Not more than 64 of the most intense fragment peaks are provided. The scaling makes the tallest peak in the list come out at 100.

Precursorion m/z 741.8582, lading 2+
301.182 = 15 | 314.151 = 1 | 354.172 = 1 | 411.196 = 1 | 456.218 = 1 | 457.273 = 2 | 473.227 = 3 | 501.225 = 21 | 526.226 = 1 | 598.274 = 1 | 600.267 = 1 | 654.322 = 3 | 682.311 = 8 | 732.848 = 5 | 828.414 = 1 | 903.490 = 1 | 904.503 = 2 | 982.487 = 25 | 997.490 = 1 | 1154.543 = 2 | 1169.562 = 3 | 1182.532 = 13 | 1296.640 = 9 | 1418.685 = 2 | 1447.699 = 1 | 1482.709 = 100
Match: GEKGEPGGAGADGVPGK, 90%
Elemental formula: C61H99N19O24; Calculated mass: 1481.7110 Da; Mass error: -6.2 ppm; Explained intensity: 86%; Protein match: Collagen alpha-1(III) chain (Col3a1, P08121); Location: 740-756; Observed mass: 1481.702 Da; Order not fixed by the main ion series: G1-E2, K3-E5, G8-D12, G13-V14, P15-K17
Peak assignments:
mz,ion
301.182,y(3)
354.172,b(4)-H2O
411.196,internal-PGGAGA
457.273,y(5)
501.225,b(5)
598.274,b(6)
732.848,precursor-H2O++
828.414,y(10)
982.487,y(12)
1182.532,b(14)
1296.640,y(15)
1482.709,precursor

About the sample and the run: Source organism: Mus musculus. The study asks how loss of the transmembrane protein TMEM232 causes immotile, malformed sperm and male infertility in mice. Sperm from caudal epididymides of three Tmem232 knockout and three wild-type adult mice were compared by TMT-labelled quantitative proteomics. Conditions of this sample: material: sperm from caudal epididymis; time: 8 weeks old; multiplexed genotypes: Tmem232 knockout and wild type. The peptides come from proteins digested with trypsin. MS instrument: timsTOF Pro. Peaks come from MaxQuant's processed lists, in which most multiply charged fragments are given as 1+.